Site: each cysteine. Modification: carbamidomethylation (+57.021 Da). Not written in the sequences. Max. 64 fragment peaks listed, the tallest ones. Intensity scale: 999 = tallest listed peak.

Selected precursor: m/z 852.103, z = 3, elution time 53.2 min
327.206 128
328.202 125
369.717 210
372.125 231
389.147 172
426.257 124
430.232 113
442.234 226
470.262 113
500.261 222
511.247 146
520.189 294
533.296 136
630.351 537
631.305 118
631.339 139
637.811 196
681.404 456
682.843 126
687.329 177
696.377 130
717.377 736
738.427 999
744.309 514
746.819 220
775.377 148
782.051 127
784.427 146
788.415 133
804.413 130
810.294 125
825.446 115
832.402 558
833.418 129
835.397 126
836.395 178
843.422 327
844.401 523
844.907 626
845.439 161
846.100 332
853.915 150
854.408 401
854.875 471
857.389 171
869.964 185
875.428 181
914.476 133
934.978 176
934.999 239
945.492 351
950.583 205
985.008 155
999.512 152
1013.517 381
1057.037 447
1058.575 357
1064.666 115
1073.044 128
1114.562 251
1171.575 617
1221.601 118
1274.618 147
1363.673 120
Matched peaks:
681.404  y6
738.427  y7 +G
369.717  y7++
426.257  y8++ +L
950.583  y9 +V
869.964  y16++
985.008  y18++ +TE
1013.517  y19++ +G
1057.037  y20++ +S
1114.562  y21++ +D
1171.575  y22++ +N
327.206  b3 +LVN
442.234  b4 +D
687.329  b7 +SGT
511.247  b5-H2O
846.100  parent-H2O+++
389.147  internal CEV
Peptide call: LVNDSGTETADCEVIVLGPPSKPR [very likely, 90%]
Modified residues: only the fixed ones | Elemental formula: C108H180N30O39S | Bond coverage: 11 of 23 | Precursor neutral mass: 2553.287 Da | Order not fixed by the main ion series: L1-V2, T9-I15, P19-R24

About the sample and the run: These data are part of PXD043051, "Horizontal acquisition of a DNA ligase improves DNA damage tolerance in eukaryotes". The origin of the sample is Adineta vaga. Recorded for this sample: material: whole animal soluble protein extract. Enzyme used for proteolysis: trypsin. Which instrument? timsTOF Pro.